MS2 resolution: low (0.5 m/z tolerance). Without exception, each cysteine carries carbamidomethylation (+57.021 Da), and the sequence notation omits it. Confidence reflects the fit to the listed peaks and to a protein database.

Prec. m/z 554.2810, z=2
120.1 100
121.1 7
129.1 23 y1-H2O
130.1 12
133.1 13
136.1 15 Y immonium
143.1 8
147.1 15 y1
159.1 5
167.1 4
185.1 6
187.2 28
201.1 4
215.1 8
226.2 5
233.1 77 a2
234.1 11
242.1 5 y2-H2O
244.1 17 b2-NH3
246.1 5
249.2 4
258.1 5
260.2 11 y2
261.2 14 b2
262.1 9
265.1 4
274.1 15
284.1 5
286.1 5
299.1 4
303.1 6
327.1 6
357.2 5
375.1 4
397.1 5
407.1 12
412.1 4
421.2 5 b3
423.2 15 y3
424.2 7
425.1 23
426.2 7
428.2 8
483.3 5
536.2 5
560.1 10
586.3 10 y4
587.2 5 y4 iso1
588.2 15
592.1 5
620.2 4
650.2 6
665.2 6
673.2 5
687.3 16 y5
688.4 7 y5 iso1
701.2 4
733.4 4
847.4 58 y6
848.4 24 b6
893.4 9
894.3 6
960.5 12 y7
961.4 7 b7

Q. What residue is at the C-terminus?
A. Residue: lysine (K).

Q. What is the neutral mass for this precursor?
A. 1106.547 Da. Working: subtract the proton mass 1.00728 from the m/z, then multiply by 2.

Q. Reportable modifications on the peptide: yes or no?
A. No.

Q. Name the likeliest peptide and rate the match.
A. FLCTYYIK
P(correct): 99%

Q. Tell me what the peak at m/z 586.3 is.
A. The m/z 586.3 peak is y4, meaning the last 4 residues (YYIK), charge 1+.